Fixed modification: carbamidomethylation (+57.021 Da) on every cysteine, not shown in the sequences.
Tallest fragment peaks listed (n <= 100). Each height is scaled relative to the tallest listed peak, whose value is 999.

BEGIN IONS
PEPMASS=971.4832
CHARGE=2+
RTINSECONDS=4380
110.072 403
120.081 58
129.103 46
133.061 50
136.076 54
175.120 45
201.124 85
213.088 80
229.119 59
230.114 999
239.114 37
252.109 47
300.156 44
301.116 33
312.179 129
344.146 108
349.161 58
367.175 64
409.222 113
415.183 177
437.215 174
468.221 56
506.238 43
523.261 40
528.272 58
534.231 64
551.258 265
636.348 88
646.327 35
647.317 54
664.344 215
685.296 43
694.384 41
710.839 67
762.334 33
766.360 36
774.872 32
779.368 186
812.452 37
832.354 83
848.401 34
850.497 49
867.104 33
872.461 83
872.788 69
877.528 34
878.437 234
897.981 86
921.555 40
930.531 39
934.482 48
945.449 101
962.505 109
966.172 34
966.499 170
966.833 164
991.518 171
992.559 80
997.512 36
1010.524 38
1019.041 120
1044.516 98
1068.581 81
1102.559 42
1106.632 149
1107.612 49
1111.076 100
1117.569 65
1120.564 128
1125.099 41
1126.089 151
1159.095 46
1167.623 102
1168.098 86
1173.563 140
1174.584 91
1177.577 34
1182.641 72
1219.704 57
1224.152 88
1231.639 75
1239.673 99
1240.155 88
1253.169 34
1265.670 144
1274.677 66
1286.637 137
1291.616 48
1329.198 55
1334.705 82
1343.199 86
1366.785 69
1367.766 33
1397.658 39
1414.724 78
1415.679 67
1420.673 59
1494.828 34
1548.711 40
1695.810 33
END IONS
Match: DIDALQLEVLFEEDHR
How sure: 99%
Modified residues: none; Precursor mass error: +2.0 ppm; Cleavages seen: 12 of 15; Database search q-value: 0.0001; Protein match: Lysosomal alpha-glucosidase isoform X1 (gaa2, A0A8M3AXU8); Location: 195-210; Organism: Danio rerio; Neutral mass: 1940.952 Da; Residues whose order the peaks leave open: D1-I2, E12-D14
Fragment assignments:
- 110.072: imm. H
- 415.183: b4
- 1173.563: y9
- 1286.637: y10
- 312.179: y2
- 344.146: b3
- 945.449: y7
- 1239.673: b11-H2O
- 1044.516: y8
- 201.124: a2
- 832.354: y6
- 1414.724: y11
- 229.119: b2
- 528.272: b5
- 120.081: imm. F
- 175.120: y1
- 300.156: internal-IDA
- 685.296: y5
- 1397.658: y11-NH3
- 997.512: b9
- 1695.810: y14-H2O

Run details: Sample source (organism): Danio rerio. Sample conditions: material: gastrointestinal tract. enzyme=trypsin. Spectra were acquired by HCD fragmentation; the instrument was Q Exactive HF.